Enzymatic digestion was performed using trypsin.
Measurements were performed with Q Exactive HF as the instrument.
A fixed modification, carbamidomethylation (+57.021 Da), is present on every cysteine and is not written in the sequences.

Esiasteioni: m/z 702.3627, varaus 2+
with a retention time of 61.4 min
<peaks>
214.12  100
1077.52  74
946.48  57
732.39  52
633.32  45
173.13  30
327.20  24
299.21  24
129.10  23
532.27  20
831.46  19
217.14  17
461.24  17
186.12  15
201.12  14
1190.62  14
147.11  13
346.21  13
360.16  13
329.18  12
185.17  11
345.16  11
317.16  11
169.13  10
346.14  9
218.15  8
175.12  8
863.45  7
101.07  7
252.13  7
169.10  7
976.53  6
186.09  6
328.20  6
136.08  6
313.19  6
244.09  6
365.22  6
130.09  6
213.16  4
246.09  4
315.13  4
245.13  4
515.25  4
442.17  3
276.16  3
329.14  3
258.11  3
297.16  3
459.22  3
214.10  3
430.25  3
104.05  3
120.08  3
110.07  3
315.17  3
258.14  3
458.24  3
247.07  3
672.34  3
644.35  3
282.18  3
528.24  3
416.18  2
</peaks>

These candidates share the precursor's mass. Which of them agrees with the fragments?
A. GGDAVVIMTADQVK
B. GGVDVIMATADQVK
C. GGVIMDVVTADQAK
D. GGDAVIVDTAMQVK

Answer: C
Per candidate, the matched b and y ions number 1 for A, 8 for B, 15 for C and 1 for D.

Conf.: secure, 99%
Fragment ions: imm Q 101.07, imm M 104.05, y1-H2O 129.10, y1-NH3 130.09, y1 147.11, a3 186.12, y2-NH3 201.12, b3 214.12, IM-CO internal 217.14, y2 218.15, DQ internal 244.09, IM internal 245.13, MD internal 247.07, a4 299.21, ADQ internal 315.13, b4 327.20, y3-H2O 328.20, y3-NH3 329.18, MDV internal 346.14, y3 346.21, IMD internal 360.16, TADQ internal 416.18, b5 458.24, VIMD internal 459.22, y4 461.24, y5-NH3 515.25, y5 532.27, y6 633.32, a7 644.35, b7 672.34, y7 732.39, y8 831.46, y9 946.48, y10 1077.52, y11 1190.62